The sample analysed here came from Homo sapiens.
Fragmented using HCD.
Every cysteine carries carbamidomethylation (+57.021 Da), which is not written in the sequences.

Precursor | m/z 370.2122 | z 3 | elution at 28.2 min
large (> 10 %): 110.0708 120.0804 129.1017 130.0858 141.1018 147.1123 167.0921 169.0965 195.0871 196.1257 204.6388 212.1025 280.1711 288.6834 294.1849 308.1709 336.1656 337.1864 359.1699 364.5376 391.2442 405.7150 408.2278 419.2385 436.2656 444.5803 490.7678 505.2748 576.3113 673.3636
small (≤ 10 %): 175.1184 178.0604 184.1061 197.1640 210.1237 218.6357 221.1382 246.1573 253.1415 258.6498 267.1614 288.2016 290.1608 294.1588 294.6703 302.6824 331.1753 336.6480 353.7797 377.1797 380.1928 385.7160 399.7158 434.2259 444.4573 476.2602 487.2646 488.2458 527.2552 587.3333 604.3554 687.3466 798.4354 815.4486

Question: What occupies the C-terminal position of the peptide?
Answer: Lysine [K].

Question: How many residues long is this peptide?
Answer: A total of 10 residues.

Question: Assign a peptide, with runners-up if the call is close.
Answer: KIGHPAPNFK, high

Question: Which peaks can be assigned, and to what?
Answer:
110.0708  Imm-H
120.0804  Imm-F
129.1017  y1-H2O
130.0858  y1-NH3
141.1018  b3-H2O²⁺
147.1123  y1
167.0921  GH-CO internal
169.0965  PA internal
184.1061  PN-CO internal
195.0871  GH internal
210.1237  b4-NH3²⁺
212.1025  PN internal
218.6357  b4²⁺
253.1415  y4²⁺
258.6498  b5-NH3²⁺
267.1614  b5²⁺
302.6824  b6²⁺
308.1709  IGH internal
337.1864  y6²⁺
359.1699  PNF internal
364.5376  prec-NH3³⁺
380.1928  PAPN internal
399.7158  b8-NH3²⁺
405.7150  y7²⁺
419.2385  b4-NH3
434.2259  y8²⁺
436.2656  b4
487.2646  y4-H2O
488.2458  y4-NH3
490.7678  y9²⁺
505.2748  y4
576.3113  y5
587.3333  b6-NH3
604.3554  b6
673.3636  y6
815.4486  b8